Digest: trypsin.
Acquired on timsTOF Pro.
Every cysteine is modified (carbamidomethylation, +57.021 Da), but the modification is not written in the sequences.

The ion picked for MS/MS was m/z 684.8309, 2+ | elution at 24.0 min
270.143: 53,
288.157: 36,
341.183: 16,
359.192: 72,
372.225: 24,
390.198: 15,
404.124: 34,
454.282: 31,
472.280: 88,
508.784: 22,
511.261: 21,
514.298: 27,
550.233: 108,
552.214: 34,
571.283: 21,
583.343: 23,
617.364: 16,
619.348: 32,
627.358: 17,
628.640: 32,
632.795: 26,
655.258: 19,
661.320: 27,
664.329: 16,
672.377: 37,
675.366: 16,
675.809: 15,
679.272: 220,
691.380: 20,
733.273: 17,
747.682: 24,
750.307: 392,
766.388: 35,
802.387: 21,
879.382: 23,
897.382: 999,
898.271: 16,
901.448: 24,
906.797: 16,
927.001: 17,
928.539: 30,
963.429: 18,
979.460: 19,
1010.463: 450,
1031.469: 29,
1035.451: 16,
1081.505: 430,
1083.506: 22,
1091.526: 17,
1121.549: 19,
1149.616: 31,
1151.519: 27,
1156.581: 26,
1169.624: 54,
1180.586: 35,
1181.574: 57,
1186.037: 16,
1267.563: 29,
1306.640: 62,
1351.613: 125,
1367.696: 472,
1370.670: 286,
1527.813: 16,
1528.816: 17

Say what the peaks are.
390.20: y4 | 550.23: y5 +C | 679.27: y6 +E | 750.31: y7 +A | 897.38: y8 +F | 1010.46: y9 +L | 1081.51: y10 +A | 1180.59: y11 +V | 288.16: b3 +TSV | 359.19: b4 +A | 472.28: b5 +L | 619.35: b6 +F | 979.46: b9 +AEC | 1151.52: b11 +GD | 733.27: y7-NH3 | 879.38: y8-H2O | 270.14: b3-H2O | 341.18: b4-H2O | 672.38: b7-H2O | 404.12: int. CGDA

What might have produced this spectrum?
TSVALFAECGDAK - 99%

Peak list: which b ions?
b3, b4, b5, b6, b9 and b11.

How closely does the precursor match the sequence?
Calculation gives m/z 684.8268, hence an error of +5.9 ppm.

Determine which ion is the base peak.
The ion at m/z 897.382 is y8, corresponding to the last 8 residues (FAECGDAK), charge 1+.